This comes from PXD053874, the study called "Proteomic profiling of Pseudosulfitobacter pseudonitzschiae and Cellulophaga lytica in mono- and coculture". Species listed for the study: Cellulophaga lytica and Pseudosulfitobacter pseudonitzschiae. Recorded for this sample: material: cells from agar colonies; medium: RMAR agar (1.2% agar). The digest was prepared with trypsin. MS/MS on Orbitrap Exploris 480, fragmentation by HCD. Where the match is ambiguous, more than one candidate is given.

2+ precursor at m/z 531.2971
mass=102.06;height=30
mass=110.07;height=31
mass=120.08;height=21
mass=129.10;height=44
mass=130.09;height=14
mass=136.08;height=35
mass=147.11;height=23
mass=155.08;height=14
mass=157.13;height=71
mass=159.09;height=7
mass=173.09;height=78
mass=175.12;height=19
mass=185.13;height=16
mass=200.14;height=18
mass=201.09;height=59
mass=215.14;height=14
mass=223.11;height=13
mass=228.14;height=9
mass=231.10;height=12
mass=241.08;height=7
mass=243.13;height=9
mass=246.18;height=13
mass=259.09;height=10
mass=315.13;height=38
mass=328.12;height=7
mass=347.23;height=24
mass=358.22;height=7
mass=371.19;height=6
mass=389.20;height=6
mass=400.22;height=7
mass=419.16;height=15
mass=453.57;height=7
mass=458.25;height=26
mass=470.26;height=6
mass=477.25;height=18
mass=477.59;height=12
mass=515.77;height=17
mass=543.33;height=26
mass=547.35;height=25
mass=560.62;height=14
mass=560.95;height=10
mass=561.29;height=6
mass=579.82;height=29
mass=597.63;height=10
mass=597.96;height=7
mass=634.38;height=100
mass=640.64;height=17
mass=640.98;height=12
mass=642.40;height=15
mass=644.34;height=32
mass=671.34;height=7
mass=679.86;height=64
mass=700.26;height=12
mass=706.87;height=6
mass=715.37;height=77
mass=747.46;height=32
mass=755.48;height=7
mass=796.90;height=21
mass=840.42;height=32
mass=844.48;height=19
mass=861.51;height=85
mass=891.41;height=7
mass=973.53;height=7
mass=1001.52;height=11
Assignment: AENLSSITVK, probability 99%
Modifications: none | Chemical formula: C45H80N12O17 | Error: +3.0 ppm | Measured neutral mass: 1060.580 Da | Residues whose order the peaks leave open: A1-E2, S6-I7
Interpreted peaks: E immonium at 102.06 | y1-H2O at 129.10 | y1-NH3 at 130.09 | y1 at 147.11 | a2 at 173.09 | internal-NL-CO at 200.14 | b2 at 201.09 | internal-IT at 215.14 | internal-NL at 228.14 | y2 at 246.18 | b3 at 315.13 | y3 at 347.23 | internal-SSIT at 389.20 | y5 at 547.35 | y6 at 634.38 | y7 at 747.46 | y8-NH3 at 844.48 | y8 at 861.51 | y9-NH3 at 973.53